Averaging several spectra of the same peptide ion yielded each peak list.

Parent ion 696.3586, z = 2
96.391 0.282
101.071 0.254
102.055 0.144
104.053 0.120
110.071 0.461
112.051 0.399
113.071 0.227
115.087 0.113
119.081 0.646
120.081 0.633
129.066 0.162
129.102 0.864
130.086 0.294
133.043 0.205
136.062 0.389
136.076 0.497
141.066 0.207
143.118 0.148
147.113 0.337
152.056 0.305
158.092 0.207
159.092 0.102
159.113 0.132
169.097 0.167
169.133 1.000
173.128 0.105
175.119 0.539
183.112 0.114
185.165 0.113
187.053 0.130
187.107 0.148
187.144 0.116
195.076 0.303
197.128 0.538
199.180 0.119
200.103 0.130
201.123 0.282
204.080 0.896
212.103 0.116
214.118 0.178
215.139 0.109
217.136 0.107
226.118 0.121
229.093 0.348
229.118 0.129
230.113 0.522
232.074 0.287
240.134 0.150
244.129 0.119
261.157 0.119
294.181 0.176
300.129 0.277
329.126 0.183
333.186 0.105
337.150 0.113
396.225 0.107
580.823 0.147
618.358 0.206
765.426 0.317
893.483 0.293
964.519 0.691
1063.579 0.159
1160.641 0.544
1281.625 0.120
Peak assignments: {"101.07": "Imm-Q", "120.08": "Imm-F", "133.04": "a1+", "158.09": "y1-NH3+", "175.12": "y1+", "204.08": "a2+", "232.07": "b2+", "329.13": "b3+", "333.19": "y3+", "396.23": "PVAQ internal", "580.82": "y11++", "618.36": "y6+", "765.43": "y7+", "893.48": "y8+", "964.52": "y9+", "1063.58": "y10+", "1160.64": "y11+"}
Sequence: C(+57.02)APVAQFATLSAR, firm
Elemental formula: C60H98N18O18S
Theoretical neutral mass: 1390.7027 Da
Explained intensity: 33%
Cleavages seen: 8 of 12
Stretches of unproven order: C1-A2, A8-L10, S11-A12

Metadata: Species: Escherichia coli. Fragmentation by HCD.